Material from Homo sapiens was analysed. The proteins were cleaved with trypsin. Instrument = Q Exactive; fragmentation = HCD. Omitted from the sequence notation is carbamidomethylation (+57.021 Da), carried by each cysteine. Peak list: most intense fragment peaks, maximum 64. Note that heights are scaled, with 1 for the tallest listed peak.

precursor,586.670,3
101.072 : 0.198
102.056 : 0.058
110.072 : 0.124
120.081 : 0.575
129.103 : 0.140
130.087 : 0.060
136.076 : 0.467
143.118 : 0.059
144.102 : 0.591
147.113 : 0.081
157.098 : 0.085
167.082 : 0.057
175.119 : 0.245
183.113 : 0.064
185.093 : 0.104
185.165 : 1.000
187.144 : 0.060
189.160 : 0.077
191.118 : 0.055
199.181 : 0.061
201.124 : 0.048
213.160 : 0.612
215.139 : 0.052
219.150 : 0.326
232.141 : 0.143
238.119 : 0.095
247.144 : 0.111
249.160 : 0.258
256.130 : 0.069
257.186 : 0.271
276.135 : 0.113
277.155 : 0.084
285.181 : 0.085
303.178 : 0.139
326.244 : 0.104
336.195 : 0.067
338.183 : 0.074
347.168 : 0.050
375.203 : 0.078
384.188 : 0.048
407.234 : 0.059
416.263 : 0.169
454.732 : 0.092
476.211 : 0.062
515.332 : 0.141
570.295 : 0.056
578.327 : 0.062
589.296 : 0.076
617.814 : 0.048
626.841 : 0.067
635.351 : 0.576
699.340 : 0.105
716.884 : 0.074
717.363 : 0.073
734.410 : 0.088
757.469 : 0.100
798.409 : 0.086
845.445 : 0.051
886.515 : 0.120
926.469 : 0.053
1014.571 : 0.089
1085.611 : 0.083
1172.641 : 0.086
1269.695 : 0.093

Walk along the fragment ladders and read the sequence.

Converting the precursor at m/z 586.670 (3+) to neutral mass gives 1756.988 Da.

The y-ion series, read from the C-terminus, with a start of 19.018 (water plus a proton):
y1 175.119: +156.101 = R
y2 303.178: +128.059 = Q
y3 416.263: +113.085 = L/I
y4 515.332: +99.069 = V
y ion 757.469: +242.137 = a gap that may be E + L/I, or K + N (this step gives no order)
y ion 886.515: +129.046 = E
y ion 1014.571: +128.056 = Q
y ion 1085.611: +71.040 = A
y ion 1172.641: +87.030 = S
y ion 1269.695: +97.054 = P
Intact peptide (MH+) less the final y ion: 488.30 = an open gap

The b series goes from the N-terminus, and its starting value is a proton (1.007):
b2 213.160: +212.153 = a gap that may be L/I + V (this step gives no order)
b3 326.244: +113.084 = L/I

b 326.244 plus y 1269.695 differs from the neutral mass plus two protons by 163.06 = Y

Result: [gap 212.153]LYPSAQE[gap 242.137]VLQR, incomplete where a mass is shown. Mass does not tell L from I, so L stands for either.

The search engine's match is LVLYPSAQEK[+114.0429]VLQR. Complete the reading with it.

Gap 212.153 -> LV (212.152)
Gap 242.137 -> K[+114.0429] (242.138)
Whole peptide: calculated 1756.984 Da, measured 1756.988.

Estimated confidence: secure
Peaks accounted for:
imm. Q 101.072
imm. E 102.056
imm. Y 136.076
int PS-CO 157.098
int PS-H2O 167.082
y1+ 175.119
int PS 185.093
a2+ 185.165
b2+ 213.160
int PSA-H2O 238.119
int LY-CO 249.160
int PSA 256.130
int LY 277.155
y2+ 303.178
b3+ 326.244
int PSAQ 384.188
y3+ 416.263
y4+ 515.332
y10-NH3++ 626.841
y10++ 635.351
y11++ 716.884
y5+ 757.469
y6+ 886.515
y7+ 1014.571
y8+ 1085.611
y9+ 1172.641
y10+ 1269.695